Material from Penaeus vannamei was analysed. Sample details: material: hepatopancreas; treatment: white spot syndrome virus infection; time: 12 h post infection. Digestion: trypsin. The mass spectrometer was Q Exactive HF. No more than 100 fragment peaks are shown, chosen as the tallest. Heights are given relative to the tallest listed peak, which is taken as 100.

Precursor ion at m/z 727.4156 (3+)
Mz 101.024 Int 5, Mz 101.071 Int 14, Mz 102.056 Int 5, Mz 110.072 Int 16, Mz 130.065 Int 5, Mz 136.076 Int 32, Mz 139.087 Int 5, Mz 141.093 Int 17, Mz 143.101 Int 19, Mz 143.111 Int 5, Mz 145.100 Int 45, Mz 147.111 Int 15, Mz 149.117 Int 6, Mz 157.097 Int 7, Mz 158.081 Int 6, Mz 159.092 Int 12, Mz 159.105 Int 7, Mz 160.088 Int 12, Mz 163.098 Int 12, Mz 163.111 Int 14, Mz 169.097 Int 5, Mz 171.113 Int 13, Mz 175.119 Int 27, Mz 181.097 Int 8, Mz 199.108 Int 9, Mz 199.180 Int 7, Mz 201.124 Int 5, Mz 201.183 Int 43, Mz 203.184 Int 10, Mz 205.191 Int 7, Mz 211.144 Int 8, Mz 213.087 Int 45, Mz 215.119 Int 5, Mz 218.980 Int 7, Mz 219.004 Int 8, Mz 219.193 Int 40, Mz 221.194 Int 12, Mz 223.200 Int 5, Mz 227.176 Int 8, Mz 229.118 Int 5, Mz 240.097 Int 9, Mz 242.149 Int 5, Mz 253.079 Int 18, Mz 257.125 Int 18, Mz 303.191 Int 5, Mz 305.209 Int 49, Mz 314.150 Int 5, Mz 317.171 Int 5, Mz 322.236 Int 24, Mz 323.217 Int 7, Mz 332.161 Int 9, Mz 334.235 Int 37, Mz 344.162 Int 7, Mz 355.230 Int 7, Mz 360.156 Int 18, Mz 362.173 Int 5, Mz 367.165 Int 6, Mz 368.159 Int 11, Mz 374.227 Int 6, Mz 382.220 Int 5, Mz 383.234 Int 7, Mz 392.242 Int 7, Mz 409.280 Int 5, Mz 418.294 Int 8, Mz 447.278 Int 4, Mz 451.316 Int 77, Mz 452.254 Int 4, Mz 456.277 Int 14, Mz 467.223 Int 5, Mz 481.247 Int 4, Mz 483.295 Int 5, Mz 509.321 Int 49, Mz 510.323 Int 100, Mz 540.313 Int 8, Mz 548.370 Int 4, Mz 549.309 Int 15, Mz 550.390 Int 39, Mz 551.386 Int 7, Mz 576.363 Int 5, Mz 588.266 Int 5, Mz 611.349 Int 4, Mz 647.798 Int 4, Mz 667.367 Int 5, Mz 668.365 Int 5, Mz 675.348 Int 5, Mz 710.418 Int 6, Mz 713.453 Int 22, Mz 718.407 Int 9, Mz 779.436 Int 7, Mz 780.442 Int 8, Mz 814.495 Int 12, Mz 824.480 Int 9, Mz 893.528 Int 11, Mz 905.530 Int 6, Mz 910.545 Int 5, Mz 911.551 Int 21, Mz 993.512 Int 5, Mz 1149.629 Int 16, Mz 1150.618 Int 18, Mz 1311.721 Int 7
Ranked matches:
* LLQQQVSLPDFPTYVK[iTRAQ8plex] (near certain, 99%)
Modified residues: an iTRAQ 8-plex tag on K16; Explained intensity: 24%; Cleavages seen: 11 of 15; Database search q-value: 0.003; Observed mass: 2179.225 Da; Stretches of unproven order: S7-L8, P9-F11
Peak annotations: 451.316 y1 | 550.390 y2 | 713.453 y3 | 814.495 y4 | 911.551 y5 | 456.277 y5^2 | 227.176 b2 | 355.230 b3 | 483.295 b4 | 611.349 b5 | 710.418 b6 | 910.545 b8 | 893.528 y5-H2O | 447.278 y5-H2O^2 | 779.436 b7-H2O | 199.180 a2 | 344.162 int PTY-H2O | 360.156 int PDF | 362.173 int PTY | 101.071 immonium Q | 136.076 immonium Y